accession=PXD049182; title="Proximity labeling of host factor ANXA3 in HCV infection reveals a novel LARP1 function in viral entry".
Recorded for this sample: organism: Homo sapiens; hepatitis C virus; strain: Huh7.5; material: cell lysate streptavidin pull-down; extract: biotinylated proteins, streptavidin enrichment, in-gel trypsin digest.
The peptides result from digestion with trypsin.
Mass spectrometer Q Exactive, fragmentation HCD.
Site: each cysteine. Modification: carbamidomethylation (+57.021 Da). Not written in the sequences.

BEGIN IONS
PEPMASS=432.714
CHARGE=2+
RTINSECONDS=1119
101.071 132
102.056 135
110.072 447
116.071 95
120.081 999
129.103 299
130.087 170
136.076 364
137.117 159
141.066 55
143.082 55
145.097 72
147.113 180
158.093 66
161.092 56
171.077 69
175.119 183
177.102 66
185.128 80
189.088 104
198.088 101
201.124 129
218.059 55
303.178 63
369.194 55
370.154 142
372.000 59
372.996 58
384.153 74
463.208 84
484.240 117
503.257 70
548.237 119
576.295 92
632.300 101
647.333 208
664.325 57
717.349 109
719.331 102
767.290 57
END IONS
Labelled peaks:
- 717.349: y(7)
- 137.117: y(1)-H2O
- 177.102: a(2)
- 102.056: immonium E
- 120.081: immonium F
Proposed peptide: FGTSETSK[Label:13C(6)15N(2)] (40%)